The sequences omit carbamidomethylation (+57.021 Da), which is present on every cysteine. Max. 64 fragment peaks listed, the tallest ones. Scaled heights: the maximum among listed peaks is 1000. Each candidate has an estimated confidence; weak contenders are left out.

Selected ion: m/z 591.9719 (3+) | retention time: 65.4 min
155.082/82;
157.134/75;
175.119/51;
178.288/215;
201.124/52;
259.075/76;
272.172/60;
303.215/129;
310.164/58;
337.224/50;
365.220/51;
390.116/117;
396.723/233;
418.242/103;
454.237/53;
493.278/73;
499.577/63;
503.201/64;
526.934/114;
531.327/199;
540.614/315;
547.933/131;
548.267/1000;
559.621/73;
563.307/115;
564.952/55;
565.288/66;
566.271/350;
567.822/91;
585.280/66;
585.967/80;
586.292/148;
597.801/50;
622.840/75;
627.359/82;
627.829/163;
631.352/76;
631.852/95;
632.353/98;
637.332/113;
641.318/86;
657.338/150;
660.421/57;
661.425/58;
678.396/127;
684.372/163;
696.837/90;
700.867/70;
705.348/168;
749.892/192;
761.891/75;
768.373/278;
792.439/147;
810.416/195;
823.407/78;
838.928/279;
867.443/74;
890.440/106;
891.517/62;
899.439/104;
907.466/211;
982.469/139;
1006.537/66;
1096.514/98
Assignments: y14³⁺ at 540.614; y15²⁺ at 838.928; b8 at 768.373; y6²⁺ at 396.723; y7 at 907.466; y4 at 531.327; y14²⁺ at 810.416; y12²⁺ at 705.348; parent-NH3³⁺ at 586.292; y6 at 792.439; b10 at 982.469; y2 at 303.215; y5 at 678.396; b7 at 637.332; y7-NH3 at 890.440; y3 at 418.242; b11 at 1096.514; y12-NH3²⁺ at 696.837; y11²⁺ at 641.318; b2 at 155.082; parent-H2O³⁺ at 585.967; y13²⁺ at 761.891; b9 at 867.443; b5 at 493.278; y15³⁺ at 559.621; y8 at 1006.537; y7²⁺ at 454.237; b4 at 365.220; a4 at 337.224; y10²⁺ at 597.801
First choice: PGPLQSGMVDNFIDRK
Match confidence: 99%
Modifications: none | Chemical formula: C77H124N22O24S | Theoretical neutral mass: 1772.8880 Da | Precursor error: +3.3 ppm | Share of listed intensity explained: 47% | Backbone bonds with an ion: 14 of 15 | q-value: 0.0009 | Observed mass: 1772.894 Da | Residues the ladder does not order: R15-K16

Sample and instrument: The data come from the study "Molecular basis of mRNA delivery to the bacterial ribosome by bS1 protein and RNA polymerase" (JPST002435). The sample was prepared from Escherichia coli. The sample: fraction: peptide SEC fraction 10. The proteins were cleaved with trypsin. Instrument: Orbitrap Fusion Lumos, HCD.